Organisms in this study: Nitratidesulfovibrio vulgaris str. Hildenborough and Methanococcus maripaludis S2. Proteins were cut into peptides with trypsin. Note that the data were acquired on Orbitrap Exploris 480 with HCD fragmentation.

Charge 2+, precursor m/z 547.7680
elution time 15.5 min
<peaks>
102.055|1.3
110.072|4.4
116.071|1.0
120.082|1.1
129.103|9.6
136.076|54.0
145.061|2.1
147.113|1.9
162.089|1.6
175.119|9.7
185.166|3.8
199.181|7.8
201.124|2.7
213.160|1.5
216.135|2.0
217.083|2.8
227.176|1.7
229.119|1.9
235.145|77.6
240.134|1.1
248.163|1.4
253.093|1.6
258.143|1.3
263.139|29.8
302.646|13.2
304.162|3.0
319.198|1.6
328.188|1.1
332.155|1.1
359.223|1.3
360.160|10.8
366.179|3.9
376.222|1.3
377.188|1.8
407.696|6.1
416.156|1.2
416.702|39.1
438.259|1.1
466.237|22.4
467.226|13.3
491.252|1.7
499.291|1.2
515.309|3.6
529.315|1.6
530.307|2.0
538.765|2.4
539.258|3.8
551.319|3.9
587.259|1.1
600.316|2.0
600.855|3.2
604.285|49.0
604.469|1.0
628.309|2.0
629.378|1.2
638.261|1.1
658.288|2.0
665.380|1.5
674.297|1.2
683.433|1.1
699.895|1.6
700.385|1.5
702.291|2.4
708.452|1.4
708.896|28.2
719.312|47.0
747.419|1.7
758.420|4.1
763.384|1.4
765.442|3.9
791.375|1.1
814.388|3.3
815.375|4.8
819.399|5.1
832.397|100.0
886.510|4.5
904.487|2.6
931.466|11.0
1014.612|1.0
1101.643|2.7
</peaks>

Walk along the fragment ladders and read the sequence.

The precursor sits at m/z 547.7680 with charge 2+, so the neutral mass is 1093.521 Da.

Start at 19.018 (water plus a proton) and follow the y series from the C-terminus:
y1 175.119: +156.101 = R
y2 304.162: +129.043 = E
y3 467.226: +163.064 = Y
y4 604.285: +137.059 = H
y5 719.312: +115.027 = D
y6 832.397: +113.085 = L/I
y7 931.466: +99.069 = V
MH+ - last y ion: 163.06 = Y

b series, reading in from the N-terminus, initial value a proton (1.007):
b2 263.139: +262.132 = possibly V + Y (order not shown)
b3 376.222: +113.083 = L/I
b4 491.252: +115.030 = D
b5 628.309: +137.057 = H
b6 791.375: +163.066 = Y
The gap from the last b ion to the whole peptide (MH+, less water) is 285.14, which corresponds to possibly E + R, or V + W (order not shown)

The match is the peptide YVLDHYER. Its calculated mass is 1093.519 Da. The mass differences alone cannot distinguish L from I.

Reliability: 0.99
Explained peaks:
m/z 102.055: immonium E
m/z 110.072: immonium H
m/z 136.076: immonium Y
m/z 175.119: y1
m/z 185.166: int. VL-CO
m/z 201.124: int. LD-CO
m/z 213.160: int. VL
m/z 229.119: int. LD
m/z 235.145: a2
m/z 253.093: int. DH
m/z 263.139: b2
m/z 302.646: y4++
m/z 304.162: y2
m/z 328.188: int. VLD
m/z 360.160: y5++
m/z 366.179: int. LDH
m/z 376.222: b3
m/z 407.696: y6-H2O++
m/z 416.156: int. DHY
m/z 416.702: y6++
m/z 466.237: y7++
m/z 467.226: y3
m/z 491.252: b4
m/z 538.765: precursor-H2O++
m/z 539.258: precursor-NH3++
m/z 587.259: y4-NH3
m/z 600.316: a5
m/z 604.285: y4
m/z 628.309: b5
m/z 702.291: y5-NH3
m/z 719.312: y5
m/z 763.384: a6
m/z 791.375: b6
m/z 814.388: y6-H2O
m/z 815.375: y6-NH3
m/z 832.397: y6
m/z 931.466: y7
Apparently also in the isolation window: LISEVSKKENLNIR/3 at m/z 548.32, with b2 227.176, y5 629.378, y6 758.420, y7 886.510, y8 1014.612, y9 1101.643